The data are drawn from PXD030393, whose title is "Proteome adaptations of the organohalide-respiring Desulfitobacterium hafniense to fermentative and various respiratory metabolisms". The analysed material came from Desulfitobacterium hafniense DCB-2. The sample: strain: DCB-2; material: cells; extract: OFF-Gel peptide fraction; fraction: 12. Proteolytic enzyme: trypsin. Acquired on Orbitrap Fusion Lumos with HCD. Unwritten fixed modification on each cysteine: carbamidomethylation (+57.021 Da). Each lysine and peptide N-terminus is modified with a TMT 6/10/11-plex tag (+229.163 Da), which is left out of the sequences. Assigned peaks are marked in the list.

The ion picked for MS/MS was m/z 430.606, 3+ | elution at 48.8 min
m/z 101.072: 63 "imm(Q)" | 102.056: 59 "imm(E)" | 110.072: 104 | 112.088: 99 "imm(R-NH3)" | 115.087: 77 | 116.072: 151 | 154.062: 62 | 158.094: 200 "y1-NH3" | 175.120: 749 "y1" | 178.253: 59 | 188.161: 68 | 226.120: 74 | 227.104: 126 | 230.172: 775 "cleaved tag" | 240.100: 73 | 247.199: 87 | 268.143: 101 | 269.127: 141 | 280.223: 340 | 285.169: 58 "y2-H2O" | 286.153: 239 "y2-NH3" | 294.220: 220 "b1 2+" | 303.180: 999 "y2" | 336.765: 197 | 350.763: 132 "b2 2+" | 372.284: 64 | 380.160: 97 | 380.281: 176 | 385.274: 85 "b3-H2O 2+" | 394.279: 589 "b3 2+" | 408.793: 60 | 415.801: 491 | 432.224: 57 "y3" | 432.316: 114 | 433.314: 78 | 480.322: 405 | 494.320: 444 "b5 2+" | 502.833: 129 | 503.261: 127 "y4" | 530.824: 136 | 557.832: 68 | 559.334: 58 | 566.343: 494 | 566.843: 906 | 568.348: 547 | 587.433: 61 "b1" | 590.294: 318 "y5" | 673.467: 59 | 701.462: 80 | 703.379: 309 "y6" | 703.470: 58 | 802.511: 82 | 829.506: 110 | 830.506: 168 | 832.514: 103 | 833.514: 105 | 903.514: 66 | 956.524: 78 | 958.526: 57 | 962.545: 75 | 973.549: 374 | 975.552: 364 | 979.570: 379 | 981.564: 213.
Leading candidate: KISAEQR (firm)
Chemical formula: C50[13C]8H102N14[15N]2O16 | Explained intensity: 42% | Cleavages seen: 6 of 6 | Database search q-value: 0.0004 | Protein's organism: Desulfitobacterium hafniense | Measured neutral mass: 1288.796 Da | Residues the ladder does not order: none